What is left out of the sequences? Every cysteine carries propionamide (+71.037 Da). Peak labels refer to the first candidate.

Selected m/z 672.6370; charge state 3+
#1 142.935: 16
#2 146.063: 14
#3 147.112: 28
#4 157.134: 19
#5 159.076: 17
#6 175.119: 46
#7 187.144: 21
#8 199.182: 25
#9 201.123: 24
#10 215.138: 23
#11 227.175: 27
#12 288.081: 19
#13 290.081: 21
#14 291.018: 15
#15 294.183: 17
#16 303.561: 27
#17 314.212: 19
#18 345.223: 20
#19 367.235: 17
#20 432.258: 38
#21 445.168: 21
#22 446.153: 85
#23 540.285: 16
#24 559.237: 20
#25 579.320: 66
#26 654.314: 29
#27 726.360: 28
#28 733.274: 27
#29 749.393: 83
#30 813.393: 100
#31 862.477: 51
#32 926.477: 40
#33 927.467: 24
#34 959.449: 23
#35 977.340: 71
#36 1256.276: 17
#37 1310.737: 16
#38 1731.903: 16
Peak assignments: 175.119: y1+ +R | 345.223: y3+ +AV | 432.258: y4+ +S | 579.320: y5+ +F | 726.360: y6+ +M[+15.9949] | 813.393: y7+ +S | 926.477: y8+ +L | 290.081: b2+ +CD | 733.274: b6+ | 977.340: b8+ +ED | 749.393: y7-CH4SO+ | 862.477: y8-CH4SO+
Potential peptides:
* CDLSNEEDILSM[+15.9949]FSAVR (confidence 99%)
Modified residues: oxidation on M12
Precursor mass error: -4.2 ppm
Intensity explained: 50%
Measured neutral mass: 2014.889 Da
Order not shown by the fragments: C1-D2, L3-E6, E7-D8, A15-V16

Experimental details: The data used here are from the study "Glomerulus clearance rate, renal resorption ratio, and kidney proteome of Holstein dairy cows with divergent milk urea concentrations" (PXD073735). The biological source of the sample is Bos taurus. Enzymatic digestion was performed using trypsin. Data acquired on Q Exactive HF.